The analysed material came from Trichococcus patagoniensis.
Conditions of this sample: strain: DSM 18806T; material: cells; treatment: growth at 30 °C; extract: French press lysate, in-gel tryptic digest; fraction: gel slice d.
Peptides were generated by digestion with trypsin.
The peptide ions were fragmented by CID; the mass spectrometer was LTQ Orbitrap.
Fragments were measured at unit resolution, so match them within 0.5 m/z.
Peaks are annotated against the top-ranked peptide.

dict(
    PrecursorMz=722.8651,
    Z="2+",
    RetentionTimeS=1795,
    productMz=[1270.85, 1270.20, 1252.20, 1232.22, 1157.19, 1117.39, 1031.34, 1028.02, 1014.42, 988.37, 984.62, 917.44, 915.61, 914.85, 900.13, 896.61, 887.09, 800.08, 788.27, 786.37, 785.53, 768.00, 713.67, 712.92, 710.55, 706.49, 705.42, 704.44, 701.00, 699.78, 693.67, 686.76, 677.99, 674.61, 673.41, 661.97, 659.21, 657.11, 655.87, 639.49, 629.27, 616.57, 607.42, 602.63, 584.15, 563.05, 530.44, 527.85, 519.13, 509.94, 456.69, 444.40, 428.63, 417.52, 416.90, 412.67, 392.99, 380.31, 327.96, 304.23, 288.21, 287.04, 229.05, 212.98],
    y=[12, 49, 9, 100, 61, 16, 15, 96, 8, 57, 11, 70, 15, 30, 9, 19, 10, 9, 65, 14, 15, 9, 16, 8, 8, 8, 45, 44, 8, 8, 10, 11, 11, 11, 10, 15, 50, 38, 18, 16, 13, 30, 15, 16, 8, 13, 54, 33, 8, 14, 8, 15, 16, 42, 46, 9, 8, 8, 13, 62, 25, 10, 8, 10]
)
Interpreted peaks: y2 288.21; y3 416.90; y4 530.44; y5 659.21; y6 788.27; y7 917.44; y8 988.37; y9 1117.39; y10 1232.22; y10 2+ 616.57; y11 2+ 673.41; b2 212.98; b3 327.96; b5 527.85; b6 657.11; b10 1157.19; b11 1270.20; p-H2O 2+ 713.67
Peptide matches:
- VLDEAEEEIELR, probability 0.99
Modified residues: none | Formula: C61H101N15O25 | Theoretical neutral mass: 1443.7093 Da | Share of listed intensity explained: 49% | Protein match: DNA-directed RNA polymerase subunit beta (rpoB, A0A2T5IJE2) | Residues: 1140-1151 | Species: Trichococcus patagoniensis